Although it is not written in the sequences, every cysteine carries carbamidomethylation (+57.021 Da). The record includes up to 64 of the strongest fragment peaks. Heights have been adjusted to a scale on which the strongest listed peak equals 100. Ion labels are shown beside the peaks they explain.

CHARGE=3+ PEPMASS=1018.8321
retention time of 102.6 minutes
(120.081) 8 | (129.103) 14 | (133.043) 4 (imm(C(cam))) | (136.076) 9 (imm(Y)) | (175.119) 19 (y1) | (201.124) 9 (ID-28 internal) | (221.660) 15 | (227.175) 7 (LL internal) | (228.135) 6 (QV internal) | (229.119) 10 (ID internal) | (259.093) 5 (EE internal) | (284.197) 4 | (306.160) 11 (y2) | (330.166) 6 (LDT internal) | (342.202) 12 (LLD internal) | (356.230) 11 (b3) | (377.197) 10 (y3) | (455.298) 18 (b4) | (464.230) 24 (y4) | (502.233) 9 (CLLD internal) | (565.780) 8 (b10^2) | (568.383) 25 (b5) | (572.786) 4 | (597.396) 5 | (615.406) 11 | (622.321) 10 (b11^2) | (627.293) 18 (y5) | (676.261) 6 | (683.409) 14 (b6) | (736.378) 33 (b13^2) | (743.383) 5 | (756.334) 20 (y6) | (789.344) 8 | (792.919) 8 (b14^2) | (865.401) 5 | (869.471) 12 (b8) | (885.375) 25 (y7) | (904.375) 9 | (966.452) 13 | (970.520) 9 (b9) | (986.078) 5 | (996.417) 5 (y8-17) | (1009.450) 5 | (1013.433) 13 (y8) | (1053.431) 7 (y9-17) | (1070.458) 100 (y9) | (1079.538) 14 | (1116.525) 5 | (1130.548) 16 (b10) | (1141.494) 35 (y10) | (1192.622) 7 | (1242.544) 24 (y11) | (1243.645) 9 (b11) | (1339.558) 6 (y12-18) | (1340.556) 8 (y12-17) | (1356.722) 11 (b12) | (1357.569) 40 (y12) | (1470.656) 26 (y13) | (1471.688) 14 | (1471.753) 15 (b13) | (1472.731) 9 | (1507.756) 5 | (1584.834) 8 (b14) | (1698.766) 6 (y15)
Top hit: KQVVIDGETCLLDILDTAGQEEYSAMR
Confidence in the match: confident, 99%
Chemical formula: C129H212N34O47S2
Theoretical neutral mass: 3053.4686 Da
Precursor mass error: +1.9 ppm
Intensity explained: 80%
Cleavages seen: 23 of 26
Stretches of unproven order: K1-V3, G7-E8

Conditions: Sample from Homo sapiens. Sample conditions: material: kidney tissue; method: LC-MS/MS, Q Exactive HF. Digested with trypsin. Fragmentation was carried out by HCD.